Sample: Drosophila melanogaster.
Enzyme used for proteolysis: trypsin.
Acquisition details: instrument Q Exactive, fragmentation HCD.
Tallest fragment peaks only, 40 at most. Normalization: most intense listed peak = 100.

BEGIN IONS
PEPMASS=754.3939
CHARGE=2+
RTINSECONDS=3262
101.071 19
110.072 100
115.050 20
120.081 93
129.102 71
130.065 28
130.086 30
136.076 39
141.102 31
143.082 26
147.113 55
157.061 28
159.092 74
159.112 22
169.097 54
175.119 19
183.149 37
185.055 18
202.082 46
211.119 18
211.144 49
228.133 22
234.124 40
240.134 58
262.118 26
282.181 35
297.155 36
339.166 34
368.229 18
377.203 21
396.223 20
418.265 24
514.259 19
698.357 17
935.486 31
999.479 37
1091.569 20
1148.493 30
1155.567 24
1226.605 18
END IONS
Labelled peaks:
  120.081 imm(F)
  129.102 y1-H2O
  130.086 y1-NH3
  147.113 y1
  183.149 a2
  211.144 b2
  228.133 int. AGV
  240.134 int. PAA
  282.181 b3
  297.155 int. PAAG
  396.223 int. PAAGV
  418.265 y4
  999.479 y9
  1155.567 y11
  1226.605 y12
Candidate sequences:
- LPAAGVGDM(diox)FVATVK, 40%
Measured neutral mass: 1506.773 Da